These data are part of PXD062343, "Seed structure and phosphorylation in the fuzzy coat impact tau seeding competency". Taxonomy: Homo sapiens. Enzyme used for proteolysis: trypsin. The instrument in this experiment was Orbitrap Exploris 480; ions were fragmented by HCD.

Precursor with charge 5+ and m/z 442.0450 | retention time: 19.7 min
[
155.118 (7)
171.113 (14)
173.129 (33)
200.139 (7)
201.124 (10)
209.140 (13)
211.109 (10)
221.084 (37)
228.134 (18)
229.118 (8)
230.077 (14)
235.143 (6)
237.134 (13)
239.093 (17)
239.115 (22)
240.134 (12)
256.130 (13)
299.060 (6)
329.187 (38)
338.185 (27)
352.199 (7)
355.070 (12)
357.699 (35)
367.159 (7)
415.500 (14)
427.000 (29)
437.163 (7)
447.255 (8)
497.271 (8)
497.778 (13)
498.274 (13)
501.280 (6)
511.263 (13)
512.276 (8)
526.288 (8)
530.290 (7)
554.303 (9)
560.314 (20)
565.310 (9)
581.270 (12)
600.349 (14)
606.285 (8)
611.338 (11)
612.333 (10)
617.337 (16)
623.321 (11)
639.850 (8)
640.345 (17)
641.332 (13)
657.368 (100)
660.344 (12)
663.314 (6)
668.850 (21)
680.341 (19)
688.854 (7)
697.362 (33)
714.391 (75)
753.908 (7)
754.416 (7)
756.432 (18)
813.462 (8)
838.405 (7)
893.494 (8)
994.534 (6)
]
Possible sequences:
#1 VQSKIGSLD(cam)NITHVPGGGNKK | 30%
Neutral mass: 2205.189 Da
Annotated peaks: 560.31: y6, 657.37: y7, 329.19: y7++, 756.43: y8, 893.49: y9, 447.26: y9++, 994.53: y10, 497.78: y10++, 611.34: y12++, 697.36: y13++, 753.91: y14++, 228.13: b2, 640.35: y7-NH3, 688.85: y13-NH3++, 211.11: b2-NH3, 200.14: a2, 338.19: int(THV), 352.20: int(ITH), 511.26: int(PGGGNK), 754.42: y14++ iso1